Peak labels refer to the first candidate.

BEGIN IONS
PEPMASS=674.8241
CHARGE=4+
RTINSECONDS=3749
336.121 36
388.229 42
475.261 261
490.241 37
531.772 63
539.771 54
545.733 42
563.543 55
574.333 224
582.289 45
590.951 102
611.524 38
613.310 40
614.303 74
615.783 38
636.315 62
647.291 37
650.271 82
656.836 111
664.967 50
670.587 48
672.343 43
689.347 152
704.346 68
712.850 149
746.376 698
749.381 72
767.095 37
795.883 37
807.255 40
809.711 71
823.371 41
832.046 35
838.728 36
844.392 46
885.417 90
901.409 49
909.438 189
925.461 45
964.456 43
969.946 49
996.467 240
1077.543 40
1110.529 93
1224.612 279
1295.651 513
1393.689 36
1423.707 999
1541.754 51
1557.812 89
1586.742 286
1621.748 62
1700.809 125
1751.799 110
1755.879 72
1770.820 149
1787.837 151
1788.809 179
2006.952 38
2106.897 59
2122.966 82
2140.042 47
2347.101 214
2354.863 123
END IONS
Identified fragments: {"336.121": "internal YGD", "388.229": "y4", "475.261": "y5", "574.333": "y6", "689.347": "y7", "746.376": "y8", "885.417": "b16-H2O^2", "909.438": "y9", "996.467": "y10", "1077.543": "b10", "1110.529": "y11", "1224.612": "b11", "1295.651": "b12", "1423.707": "b13", "1586.742": "b14", "1700.809": "b15", "1770.820": "b16-NH3", "1787.837": "b16", "2122.966": "b19"}
Interpretation: NGLHRPVSTDFAQYNSYGDVSGGVR (99%)
Mods: none
Formula: C116H174N36O39
Monoisotopic mass: 2695.2739 Da
Mass error: -2.4 ppm
Bond coverage: 12 of 24
From protein: Actin-binding LIM protein 1 (ABLIM1, O14639)
Residues: 662-686
Neutral mass: 2695.267 Da
Order not shown by the fragments: N1-D10, G22-R25

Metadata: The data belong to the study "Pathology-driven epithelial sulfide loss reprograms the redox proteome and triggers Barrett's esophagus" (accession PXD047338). Sample organism: Homo sapiens. Biopsies lysed in HEN buffer with NBF-Cl; persulfidated proteins enriched (dimedone-based switch) or total proteome after methanol/chloroform precipitation; trypsin digestion, HLB desalting; nanoLC C18 gradient, timsTOF Pro 2 PASEF DDA; PEAKS Online. Conditions of this sample: material: esophageal biopsy. Peptides were produced with trypsin as the protease. The measurements were made on timsTOF Pro 2.